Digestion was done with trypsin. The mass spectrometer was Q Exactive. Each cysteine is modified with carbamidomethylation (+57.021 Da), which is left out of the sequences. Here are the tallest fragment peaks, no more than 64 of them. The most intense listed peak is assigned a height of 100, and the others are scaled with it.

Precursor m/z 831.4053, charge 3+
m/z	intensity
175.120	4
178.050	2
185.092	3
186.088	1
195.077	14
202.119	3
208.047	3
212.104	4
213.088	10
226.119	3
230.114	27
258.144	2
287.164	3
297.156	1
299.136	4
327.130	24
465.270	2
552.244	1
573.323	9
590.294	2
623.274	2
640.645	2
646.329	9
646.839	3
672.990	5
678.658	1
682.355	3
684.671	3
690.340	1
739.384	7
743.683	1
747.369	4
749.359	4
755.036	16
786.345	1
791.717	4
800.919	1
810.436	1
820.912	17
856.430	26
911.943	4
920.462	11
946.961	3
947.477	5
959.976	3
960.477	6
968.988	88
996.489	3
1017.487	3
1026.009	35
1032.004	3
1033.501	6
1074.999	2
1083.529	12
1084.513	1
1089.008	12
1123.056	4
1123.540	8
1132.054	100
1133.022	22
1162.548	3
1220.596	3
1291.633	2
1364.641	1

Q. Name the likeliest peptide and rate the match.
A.
* TQPDNPQAYNALGYSLADRNQR (0.99)

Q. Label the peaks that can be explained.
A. y1 (175.120), int(NA) (186.088), a2 (202.119), b2-H2O (212.104), b2-NH3 (213.088), int(QP) (226.119), b2 (230.114), y4^2 (287.164), int(PQA) (297.156), int(PDN) (327.130), int(PDNPQ) (552.244), y4 (573.323), y10^2 (590.294), y11^2 (646.839), y12^2 (682.355), y13^2 (739.384), y20^3 (755.036), y14^2 (820.912), y15^2 (856.430), y16-NH3^2 (911.943), y16^2 (920.462), y17-H2O^2 (959.976), y17-NH3^2 (960.477), y17^2 (968.988), y18-NH3^2 (1017.487), y18^2 (1026.009), y19-NH3^2 (1074.999), y19^2 (1083.529), y20-H2O^2 (1123.056), y20-NH3^2 (1123.540), y20^2 (1132.054), y10-NH3 (1162.548)